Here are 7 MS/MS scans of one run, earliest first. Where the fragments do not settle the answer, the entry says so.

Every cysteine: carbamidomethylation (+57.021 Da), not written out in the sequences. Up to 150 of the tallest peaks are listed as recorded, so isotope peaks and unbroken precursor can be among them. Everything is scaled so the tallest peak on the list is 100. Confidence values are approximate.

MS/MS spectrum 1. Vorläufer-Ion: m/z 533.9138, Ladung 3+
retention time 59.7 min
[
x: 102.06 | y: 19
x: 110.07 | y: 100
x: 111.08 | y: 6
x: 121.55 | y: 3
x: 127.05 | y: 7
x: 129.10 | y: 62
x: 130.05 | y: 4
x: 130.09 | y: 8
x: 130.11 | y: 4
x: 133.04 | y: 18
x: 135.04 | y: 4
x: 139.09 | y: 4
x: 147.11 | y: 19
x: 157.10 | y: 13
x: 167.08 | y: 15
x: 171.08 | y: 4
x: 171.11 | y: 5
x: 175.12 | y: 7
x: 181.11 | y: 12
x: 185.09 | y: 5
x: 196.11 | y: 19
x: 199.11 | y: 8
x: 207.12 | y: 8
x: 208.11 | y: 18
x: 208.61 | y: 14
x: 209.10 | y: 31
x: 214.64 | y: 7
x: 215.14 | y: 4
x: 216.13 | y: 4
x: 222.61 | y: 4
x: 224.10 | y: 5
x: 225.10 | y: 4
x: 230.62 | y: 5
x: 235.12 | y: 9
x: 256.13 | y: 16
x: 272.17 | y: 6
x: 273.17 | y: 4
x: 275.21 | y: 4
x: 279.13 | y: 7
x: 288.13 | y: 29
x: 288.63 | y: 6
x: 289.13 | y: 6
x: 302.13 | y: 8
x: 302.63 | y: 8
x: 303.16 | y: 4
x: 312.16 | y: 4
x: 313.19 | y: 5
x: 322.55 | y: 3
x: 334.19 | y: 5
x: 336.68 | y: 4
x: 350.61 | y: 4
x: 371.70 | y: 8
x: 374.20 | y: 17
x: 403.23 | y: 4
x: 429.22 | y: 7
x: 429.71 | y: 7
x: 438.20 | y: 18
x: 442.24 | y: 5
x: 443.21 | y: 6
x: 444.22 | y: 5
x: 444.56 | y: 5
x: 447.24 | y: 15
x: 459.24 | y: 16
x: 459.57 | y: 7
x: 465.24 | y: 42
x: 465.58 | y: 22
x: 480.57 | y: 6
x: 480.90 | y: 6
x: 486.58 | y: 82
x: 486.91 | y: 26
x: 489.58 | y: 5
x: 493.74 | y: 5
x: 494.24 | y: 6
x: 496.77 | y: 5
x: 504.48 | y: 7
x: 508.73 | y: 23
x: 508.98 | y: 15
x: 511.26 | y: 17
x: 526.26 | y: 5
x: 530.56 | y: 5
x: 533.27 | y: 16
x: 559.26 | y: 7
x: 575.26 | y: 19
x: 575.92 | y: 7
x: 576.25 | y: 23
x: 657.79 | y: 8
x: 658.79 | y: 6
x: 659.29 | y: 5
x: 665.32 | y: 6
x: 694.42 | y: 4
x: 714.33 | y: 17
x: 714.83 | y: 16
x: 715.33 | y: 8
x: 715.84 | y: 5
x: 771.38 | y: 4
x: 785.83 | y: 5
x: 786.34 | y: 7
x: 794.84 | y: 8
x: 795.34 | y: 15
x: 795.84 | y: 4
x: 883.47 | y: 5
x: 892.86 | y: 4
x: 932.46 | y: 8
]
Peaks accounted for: 147.11 [y1 +K] | 438.20 [y4 +SGM[+15.9949]] | 575.26 [y5 +H] | 288.13 [y5++] | 932.46 [y8 +PFL] | 444.56 [y12+++] | 129.10 [y1-H2O] | 130.09 [y1-NH3] | 374.20 [y4-CH4SO] | 511.26 [y5-CH4SO] | 256.13 [y5-CH4SO++] | 279.13 [y5-H2O++] | 171.08 [b2-H3PO4] | 313.19 [int PSK] | 110.07 [immonium H] | 111.08 [immonium H isotope] | 130.11 [y1-H2O isotope] | 288.63 [y5++ isotope]
Sequence: TS[+79.9663]PSKSPFLHSGM[+15.9949]K
Match confidence: 0.55
Other contenders: TSPSKS[+79.9663]PFLHSGM[+15.9949]K, 0.20; TSPS[+79.9663]KSPFLHSGM[+15.9949]K, 0.10; T[+79.9663]SPSKSPFLHSGM[+15.9949]K, 0.05

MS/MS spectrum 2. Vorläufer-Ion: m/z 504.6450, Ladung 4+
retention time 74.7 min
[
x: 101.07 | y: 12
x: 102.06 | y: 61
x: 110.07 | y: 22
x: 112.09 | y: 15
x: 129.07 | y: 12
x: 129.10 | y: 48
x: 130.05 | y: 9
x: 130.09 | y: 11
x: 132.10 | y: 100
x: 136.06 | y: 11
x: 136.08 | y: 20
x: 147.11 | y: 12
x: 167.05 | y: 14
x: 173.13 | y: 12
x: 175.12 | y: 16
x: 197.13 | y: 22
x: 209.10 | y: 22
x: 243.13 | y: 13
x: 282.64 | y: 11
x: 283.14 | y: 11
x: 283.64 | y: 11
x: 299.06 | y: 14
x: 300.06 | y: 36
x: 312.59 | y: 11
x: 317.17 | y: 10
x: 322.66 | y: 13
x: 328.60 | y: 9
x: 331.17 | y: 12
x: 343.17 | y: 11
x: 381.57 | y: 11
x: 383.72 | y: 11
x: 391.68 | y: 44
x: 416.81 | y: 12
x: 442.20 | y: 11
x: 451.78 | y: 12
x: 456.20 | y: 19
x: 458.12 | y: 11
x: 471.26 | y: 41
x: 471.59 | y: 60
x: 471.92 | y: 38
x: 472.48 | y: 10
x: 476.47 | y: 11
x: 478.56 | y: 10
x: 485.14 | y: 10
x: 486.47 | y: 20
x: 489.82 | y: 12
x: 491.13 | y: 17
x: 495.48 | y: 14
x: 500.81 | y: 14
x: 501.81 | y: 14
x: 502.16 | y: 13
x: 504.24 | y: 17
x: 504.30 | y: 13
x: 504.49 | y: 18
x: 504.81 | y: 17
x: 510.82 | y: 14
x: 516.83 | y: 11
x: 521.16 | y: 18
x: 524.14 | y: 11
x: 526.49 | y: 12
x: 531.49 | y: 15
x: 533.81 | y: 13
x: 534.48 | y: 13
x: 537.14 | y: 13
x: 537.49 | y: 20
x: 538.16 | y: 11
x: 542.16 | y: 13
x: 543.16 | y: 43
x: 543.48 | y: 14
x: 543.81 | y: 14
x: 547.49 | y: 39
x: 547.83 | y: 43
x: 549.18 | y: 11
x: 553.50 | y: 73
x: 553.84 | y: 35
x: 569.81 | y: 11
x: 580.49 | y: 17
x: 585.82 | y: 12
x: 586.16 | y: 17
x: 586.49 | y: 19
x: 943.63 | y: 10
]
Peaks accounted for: none made
Sequence: no reliable match

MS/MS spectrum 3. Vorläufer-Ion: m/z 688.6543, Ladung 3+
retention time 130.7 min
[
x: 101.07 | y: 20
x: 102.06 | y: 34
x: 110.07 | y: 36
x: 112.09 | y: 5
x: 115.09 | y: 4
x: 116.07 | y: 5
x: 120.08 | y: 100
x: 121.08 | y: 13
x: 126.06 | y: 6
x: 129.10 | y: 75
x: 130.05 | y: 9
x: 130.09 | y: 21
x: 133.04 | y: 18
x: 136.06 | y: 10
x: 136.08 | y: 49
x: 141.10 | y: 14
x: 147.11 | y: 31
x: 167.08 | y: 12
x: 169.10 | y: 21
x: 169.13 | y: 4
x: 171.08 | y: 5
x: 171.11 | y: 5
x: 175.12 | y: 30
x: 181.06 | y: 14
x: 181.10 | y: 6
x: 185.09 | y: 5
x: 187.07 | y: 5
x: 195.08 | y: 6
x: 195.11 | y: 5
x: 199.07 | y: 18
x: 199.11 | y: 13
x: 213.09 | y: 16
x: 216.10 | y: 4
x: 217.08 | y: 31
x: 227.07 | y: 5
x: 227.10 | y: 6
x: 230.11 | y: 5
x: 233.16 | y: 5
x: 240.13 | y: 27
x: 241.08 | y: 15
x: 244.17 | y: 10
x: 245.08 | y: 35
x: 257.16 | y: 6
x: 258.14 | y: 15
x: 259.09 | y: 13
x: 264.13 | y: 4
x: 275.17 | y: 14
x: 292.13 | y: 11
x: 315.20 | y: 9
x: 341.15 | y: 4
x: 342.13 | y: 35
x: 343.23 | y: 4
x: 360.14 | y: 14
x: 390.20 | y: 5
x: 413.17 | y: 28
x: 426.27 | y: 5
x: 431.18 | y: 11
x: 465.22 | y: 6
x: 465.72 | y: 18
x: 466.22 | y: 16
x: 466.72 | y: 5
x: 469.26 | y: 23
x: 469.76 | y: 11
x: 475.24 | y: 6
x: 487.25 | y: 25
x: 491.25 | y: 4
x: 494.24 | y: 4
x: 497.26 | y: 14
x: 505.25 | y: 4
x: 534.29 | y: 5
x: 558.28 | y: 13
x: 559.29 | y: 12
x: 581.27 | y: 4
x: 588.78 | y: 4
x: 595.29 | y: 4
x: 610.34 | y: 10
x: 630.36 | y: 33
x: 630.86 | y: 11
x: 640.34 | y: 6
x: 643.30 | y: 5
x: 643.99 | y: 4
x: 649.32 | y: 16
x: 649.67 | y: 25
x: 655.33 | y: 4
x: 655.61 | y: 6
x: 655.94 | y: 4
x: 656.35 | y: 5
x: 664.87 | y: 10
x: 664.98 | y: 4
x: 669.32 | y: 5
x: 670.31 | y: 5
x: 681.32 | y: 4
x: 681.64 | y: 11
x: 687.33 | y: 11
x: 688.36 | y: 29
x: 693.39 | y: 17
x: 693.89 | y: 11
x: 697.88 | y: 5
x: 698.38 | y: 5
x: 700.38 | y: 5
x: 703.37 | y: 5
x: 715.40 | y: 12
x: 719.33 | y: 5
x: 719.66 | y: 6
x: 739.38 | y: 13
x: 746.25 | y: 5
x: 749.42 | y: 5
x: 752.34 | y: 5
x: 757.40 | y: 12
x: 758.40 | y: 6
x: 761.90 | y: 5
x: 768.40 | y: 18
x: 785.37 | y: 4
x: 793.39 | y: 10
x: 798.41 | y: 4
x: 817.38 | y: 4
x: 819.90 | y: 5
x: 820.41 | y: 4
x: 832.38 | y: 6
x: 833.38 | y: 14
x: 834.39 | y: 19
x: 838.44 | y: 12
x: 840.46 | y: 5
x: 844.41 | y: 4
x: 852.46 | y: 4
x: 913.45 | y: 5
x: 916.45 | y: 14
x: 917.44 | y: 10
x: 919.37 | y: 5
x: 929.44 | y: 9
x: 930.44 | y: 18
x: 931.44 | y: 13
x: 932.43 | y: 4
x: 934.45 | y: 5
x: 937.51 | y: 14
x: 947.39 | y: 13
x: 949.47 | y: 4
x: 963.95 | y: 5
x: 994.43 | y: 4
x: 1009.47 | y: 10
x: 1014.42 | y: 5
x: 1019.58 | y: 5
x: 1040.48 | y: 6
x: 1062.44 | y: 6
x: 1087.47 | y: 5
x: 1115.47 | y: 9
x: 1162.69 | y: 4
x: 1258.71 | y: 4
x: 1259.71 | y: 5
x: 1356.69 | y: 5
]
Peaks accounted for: 147.11 [y1 +K] | 343.23 [y3 +PV] | 949.47 [y8] | 475.24 [y8++] | 1356.69 [y13] | 798.41 [y16++ +PAA] | 217.08 [b2 +SE] | 947.39 [b10] | 1115.47 [b12 +PA] | 129.10 [y1-H2O] | 130.09 [y1-NH3] | 426.27 [y4-H3PO4] | 1019.58 [y10-H3PO4] | 1258.71 [y13-H3PO4] | 749.42 [y16-H3PO4++] | 199.07 [b2-H2O] | 102.06 [immonium E] | 1259.71 [y13-H3PO4 isotope]
Sequence: SET[+79.9663]APAAPAAPAPAEKT[+79.9663]PVK
Match confidence: 0.55
Other contenders: S[+79.9663]ETAPAAPAAPAPAEKT[+79.9663]PVK, 0.25; DEY[+79.9663]QTSPPKVVEIGHQR selected as M+1, 0.05

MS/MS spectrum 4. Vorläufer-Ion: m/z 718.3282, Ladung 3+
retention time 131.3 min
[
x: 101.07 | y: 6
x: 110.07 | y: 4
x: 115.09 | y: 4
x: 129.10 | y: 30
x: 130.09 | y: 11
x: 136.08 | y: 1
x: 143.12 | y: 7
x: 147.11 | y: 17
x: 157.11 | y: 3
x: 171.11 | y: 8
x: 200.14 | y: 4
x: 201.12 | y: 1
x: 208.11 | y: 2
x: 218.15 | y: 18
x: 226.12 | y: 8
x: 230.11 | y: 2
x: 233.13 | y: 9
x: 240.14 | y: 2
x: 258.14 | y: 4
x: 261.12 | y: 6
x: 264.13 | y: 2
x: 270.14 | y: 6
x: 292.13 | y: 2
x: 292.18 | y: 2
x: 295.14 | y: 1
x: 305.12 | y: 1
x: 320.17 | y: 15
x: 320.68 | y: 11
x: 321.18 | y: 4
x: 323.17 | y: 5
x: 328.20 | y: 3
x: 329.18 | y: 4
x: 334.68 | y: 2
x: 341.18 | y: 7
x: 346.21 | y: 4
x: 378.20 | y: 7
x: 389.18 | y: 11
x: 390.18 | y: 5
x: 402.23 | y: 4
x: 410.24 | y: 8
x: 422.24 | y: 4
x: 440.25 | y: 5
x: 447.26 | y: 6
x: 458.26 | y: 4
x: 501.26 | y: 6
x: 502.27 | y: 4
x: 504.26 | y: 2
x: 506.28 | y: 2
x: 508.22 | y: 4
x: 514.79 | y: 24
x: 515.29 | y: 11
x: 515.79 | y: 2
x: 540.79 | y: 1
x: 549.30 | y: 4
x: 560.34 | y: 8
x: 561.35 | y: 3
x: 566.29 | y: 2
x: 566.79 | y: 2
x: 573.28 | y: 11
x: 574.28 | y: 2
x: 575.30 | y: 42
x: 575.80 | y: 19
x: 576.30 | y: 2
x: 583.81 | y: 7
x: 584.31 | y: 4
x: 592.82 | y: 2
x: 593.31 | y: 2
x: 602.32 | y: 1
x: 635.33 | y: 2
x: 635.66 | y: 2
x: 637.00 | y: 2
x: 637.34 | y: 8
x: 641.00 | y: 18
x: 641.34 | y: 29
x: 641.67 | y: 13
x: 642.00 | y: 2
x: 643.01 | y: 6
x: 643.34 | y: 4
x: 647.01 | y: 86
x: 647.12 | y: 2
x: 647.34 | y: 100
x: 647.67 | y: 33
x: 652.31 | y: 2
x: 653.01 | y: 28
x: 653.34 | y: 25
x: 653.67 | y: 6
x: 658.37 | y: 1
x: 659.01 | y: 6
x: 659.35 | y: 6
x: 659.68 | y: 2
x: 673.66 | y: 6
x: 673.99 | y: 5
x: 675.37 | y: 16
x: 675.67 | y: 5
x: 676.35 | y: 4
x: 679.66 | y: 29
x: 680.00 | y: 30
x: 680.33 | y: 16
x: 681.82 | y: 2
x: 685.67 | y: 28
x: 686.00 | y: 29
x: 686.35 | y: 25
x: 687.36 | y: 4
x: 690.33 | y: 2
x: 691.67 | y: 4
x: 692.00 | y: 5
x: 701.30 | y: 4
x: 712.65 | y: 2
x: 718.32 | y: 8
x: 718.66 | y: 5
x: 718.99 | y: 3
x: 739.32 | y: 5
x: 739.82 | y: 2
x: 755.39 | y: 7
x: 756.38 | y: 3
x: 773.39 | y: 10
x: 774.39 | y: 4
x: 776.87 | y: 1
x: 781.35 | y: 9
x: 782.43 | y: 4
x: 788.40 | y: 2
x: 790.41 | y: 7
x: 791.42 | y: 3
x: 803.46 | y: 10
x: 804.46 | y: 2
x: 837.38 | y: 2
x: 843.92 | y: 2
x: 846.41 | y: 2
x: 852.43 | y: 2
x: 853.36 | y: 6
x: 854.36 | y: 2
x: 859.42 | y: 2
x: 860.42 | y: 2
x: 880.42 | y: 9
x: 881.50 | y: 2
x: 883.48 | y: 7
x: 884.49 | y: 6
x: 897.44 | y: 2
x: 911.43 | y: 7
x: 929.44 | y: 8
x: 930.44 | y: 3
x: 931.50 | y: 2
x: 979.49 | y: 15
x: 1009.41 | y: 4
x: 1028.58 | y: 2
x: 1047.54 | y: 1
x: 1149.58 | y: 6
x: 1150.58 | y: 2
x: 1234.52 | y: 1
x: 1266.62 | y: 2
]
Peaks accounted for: 147.11 [y1 +K] | 218.15 [y2 +A] | 346.21 [y3 +Q] | 447.26 [y4 +T] | 560.34 [y5 +L] | 675.37 [y6 +D] | 803.46 [y7 +K] | 402.23 [y7++] | 1028.58 [y9 +PQ] | 514.79 [y9++] | 320.17 [b2 +RY] | 504.26 [b4 +PS] | 129.10 [y1-H2O] | 130.09 [y1-NH3] | 200.14 [y2-H2O] | 201.12 [y2-NH3] | 328.20 [y3-H2O] | 329.18 [y3-NH3] | 506.28 [y9-NH3++] | 549.30 [y10-H3PO4++] | 592.82 [y11-H3PO4++] | 573.28 [b5-H3PO4] | 773.39 [b7-H3PO4] | 853.36 [b7-H2O] | 860.42 [b8-H3PO4] | 292.18 [a2] | 685.67 [precursor-H3PO4+++] | 712.65 [precursor-NH3+++] | 458.26 [int KDLT] | 101.07 [immonium Q] | 136.08 [immonium Y] | 515.29 [y9++ isotope] | 515.79 [y9++ 2nd isotope] | 574.28 [b5-H3PO4 isotope] | 686.00 [precursor-H3PO4+++ isotope] | 774.39 [b7-H3PO4 isotope] | 804.46 [y7 isotope] | 854.36 [b7-H2O isotope]
Sequence: RYPSS[+79.9663]ISSS[+79.9663]PQKDLTQAK
Match confidence: 0.90
Other contenders: RYPSSIS[+79.9663]SS[+79.9663]PQKDLTQAK, 0.05

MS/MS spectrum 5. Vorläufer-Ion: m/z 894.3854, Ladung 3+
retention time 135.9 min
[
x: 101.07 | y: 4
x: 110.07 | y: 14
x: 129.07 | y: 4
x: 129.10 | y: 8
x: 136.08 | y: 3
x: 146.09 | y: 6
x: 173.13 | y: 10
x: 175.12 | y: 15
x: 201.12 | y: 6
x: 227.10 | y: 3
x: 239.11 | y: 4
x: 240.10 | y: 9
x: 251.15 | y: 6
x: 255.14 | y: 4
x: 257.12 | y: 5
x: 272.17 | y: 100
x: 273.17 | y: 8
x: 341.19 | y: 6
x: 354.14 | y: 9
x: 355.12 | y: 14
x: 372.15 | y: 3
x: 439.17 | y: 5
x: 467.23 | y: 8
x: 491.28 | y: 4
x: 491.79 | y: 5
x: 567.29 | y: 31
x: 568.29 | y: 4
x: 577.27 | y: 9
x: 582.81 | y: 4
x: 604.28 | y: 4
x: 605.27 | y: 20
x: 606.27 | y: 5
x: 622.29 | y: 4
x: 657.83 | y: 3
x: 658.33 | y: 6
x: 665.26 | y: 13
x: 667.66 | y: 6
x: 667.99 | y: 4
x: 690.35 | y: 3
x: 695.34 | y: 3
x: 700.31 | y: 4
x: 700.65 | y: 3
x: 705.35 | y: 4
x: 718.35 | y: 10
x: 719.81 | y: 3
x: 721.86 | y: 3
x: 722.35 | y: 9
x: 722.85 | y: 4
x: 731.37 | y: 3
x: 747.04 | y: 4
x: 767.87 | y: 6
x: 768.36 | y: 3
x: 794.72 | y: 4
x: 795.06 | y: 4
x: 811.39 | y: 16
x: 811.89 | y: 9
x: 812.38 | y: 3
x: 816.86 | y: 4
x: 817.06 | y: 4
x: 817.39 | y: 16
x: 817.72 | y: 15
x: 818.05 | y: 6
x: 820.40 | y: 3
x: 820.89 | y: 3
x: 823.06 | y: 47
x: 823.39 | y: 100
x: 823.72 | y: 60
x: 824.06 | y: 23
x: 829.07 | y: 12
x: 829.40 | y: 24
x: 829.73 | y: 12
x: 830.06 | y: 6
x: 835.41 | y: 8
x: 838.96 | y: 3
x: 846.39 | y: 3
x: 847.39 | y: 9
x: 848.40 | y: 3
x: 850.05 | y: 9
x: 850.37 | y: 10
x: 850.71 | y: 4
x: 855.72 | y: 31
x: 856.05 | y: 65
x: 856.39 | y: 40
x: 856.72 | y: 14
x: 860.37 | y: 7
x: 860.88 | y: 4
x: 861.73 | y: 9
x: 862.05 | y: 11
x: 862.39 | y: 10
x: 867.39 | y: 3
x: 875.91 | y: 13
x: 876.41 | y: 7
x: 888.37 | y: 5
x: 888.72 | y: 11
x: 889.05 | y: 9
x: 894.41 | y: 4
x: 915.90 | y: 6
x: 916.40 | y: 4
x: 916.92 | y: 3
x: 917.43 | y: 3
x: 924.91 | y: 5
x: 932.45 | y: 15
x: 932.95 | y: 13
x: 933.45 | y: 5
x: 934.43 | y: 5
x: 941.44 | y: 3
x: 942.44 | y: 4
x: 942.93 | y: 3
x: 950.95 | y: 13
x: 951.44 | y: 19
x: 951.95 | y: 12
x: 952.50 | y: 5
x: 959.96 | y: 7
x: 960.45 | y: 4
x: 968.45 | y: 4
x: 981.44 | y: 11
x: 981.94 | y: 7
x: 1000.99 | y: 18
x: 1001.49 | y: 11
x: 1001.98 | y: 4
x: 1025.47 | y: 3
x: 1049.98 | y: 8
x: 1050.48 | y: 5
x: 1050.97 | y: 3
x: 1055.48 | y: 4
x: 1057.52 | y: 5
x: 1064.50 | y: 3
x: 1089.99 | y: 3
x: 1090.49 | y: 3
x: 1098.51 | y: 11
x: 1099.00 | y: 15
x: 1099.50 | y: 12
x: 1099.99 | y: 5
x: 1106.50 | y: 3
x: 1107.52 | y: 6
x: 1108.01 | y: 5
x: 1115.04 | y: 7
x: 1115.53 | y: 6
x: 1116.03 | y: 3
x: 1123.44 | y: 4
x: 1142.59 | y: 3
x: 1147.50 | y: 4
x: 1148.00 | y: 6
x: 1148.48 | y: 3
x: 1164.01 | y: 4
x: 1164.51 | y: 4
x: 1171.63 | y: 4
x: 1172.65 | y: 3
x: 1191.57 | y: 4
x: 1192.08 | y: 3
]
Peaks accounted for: 175.12 [y1 +R] | 272.17 [y2 +P] | 439.17 [y3 +S[+79.9663]] | 665.26 [y5 +PE] | 257.12 [b2 +QQ] | 372.15 [b3 +D] | 622.29 [b5 +LH] | 951.44 [b8 +LES] | 255.14 [y2-NH3] | 341.19 [y3-H3PO4] | 567.29 [y5-H3PO4] | 1123.44 [y9-H3PO4] | 816.86 [y13-H3PO4++] | 860.37 [y14-H3PO4++] | 924.91 [y15-H3PO4++] | 981.44 [y16-H3PO4++] | 1049.98 [y17-H3PO4++] | 1106.50 [y18-H3PO4++] | 1164.01 [y19-H3PO4++] | 239.11 [b2-H2O] | 240.10 [b2-NH3] | 354.14 [b3-H2O] | 355.12 [b3-NH3] | 467.23 [b4-H2O] | 604.28 [b5-H2O] | 605.27 [b5-NH3] | 718.35 [b6-NH3] | 847.39 [b7-NH3] | 934.43 [b8-NH3] | 657.83 [b11-H2O++] | 658.33 [b11-NH3++] | 721.86 [b12-H2O++] | 722.35 [b12-NH3++] | 835.41 [b14-NH3++] | 916.92 [b15-NH3++] | 959.96 [b16-H3PO4++] | 101.07 [a1] | 861.73 [precursor-H3PO4+++] | 888.37 [precursor-H2O+++] | 888.72 [precursor-NH3+++] | 227.10 [int PE] | 251.15 [int LH] | 110.07 [immonium H] | 136.08 [immonium Y] | 273.17 [y2 isotope] | 568.29 [y5-H3PO4 isotope] | 606.27 [b5-NH3 isotope] | 722.85 [b12-NH3++ isotope] | 848.40 [b7-NH3 isotope] | 860.88 [y14-H3PO4++ isotope] | 889.05 [precursor-NH3+++ isotope] | 917.43 [b15-NH3++ isotope] | 981.94 [y16-H3PO4++ isotope] | 1050.48 [y17-H3PO4++ isotope] | 1050.97 [y17-H3PO4++ 2nd isotope] | 1164.51 [y19-H3PO4++ isotope]
Sequence: QQDLHLESPQRQPEYS[+79.9663]PES[+79.9663]PR
Match confidence: 0.90
Other contenders: QQDLHLESPQRQPEY[+79.9663]SPES[+79.9663]PR, 0.05

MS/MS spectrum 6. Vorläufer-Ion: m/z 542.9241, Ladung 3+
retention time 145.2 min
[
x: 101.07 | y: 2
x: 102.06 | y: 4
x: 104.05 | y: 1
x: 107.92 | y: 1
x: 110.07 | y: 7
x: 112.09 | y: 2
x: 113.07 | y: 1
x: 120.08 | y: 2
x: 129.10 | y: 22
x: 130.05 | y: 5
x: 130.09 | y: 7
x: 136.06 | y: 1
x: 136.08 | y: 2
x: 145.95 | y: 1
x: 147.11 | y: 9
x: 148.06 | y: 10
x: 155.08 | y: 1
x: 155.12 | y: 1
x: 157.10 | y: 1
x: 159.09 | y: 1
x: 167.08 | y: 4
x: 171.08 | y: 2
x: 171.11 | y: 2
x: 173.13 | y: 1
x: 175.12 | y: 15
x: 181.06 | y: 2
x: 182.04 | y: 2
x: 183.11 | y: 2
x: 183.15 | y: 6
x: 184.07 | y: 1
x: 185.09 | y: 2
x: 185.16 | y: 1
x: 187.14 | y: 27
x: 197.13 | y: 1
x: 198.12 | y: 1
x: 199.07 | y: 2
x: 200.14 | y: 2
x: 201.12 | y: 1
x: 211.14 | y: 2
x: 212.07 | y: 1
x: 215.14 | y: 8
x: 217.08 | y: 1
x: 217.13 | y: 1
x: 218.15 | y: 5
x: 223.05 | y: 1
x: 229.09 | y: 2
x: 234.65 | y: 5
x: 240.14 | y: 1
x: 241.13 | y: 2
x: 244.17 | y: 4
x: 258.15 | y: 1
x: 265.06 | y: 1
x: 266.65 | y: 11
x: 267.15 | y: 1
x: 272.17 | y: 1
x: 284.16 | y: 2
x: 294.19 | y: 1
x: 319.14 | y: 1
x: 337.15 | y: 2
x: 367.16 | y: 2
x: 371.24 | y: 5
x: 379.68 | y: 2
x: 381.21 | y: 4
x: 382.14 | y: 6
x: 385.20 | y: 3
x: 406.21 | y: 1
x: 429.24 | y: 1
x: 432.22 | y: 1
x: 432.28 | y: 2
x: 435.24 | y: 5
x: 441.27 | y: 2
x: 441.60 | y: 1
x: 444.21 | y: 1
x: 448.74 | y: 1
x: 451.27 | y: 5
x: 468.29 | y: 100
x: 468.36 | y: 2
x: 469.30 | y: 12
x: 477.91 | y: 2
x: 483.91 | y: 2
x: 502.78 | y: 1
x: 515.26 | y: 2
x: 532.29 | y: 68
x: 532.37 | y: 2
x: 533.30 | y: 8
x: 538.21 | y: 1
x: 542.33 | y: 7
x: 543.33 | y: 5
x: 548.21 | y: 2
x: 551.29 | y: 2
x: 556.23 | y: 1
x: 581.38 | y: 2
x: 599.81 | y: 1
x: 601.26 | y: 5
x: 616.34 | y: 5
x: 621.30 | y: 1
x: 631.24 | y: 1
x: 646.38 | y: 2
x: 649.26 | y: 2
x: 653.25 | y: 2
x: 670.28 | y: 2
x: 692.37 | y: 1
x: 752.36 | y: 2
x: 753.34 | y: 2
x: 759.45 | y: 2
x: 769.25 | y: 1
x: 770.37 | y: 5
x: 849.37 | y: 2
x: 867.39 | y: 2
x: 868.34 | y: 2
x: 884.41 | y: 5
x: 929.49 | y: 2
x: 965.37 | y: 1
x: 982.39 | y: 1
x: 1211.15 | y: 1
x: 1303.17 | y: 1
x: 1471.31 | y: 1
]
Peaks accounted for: 175.12 [y1 +R] | 435.24 [y3 +LM[+15.9949]] | 532.29 [y4 +P] | 266.65 [y4++] | 215.14 [b2 +TI] | 382.14 [b3 +S[+79.9663]] | 868.34 [b8] | 982.39 [b9 +N] | 371.24 [y3-CH4SO] | 468.29 [y4-CH4SO] | 515.26 [y4-NH3] | 234.65 [y4-CH4SO++] | 581.38 [y5-CH4SO] | 197.13 [b2-H2O] | 284.16 [b3-H3PO4] | 381.21 [b4-H3PO4] | 548.21 [b5-H2O] | 649.26 [b6-H2O] | 770.37 [b8-H3PO4] | 884.41 [b9-H3PO4] | 965.37 [b9-NH3] | 187.14 [a2] | 601.26 [int PSTSNN] | 104.05 [immonium M] | 112.09 [immonium R-NH3] | 267.15 [y4++ isotope] | 469.30 [y4-CH4SO isotope] | 533.30 [y4 isotope]
Sequence: TIS[+79.9663]PSTSNNIPLM[+15.9949]R
Match confidence: 0.98
Other contenders: none

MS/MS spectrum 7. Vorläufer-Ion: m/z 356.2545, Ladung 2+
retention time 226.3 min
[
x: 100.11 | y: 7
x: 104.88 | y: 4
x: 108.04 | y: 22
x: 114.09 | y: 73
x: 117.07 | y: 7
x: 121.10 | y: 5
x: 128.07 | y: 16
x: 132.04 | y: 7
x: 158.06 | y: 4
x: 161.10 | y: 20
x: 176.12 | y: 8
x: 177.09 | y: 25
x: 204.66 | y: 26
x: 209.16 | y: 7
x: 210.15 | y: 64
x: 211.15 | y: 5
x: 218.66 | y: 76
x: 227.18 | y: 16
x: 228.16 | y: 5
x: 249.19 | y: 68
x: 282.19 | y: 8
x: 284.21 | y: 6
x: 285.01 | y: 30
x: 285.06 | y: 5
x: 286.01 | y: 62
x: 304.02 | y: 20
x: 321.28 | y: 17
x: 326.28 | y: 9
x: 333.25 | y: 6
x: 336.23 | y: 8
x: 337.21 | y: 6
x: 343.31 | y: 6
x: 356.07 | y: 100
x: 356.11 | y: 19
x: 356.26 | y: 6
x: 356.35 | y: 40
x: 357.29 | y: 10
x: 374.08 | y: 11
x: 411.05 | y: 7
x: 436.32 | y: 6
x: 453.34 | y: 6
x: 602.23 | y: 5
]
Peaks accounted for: none made
Sequence: unassigned

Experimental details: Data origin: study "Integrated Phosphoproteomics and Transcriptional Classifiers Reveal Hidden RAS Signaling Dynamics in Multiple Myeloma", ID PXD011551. The sample analysed here came from Homo sapiens. Experimental condition: health: multiple myeloma; strain: MM.1S; extract: phosphopeptide enrichment (Fe3+-IMAC). Digestion protease: trypsin. Run on Q Exactive Plus, fragmented with HCD.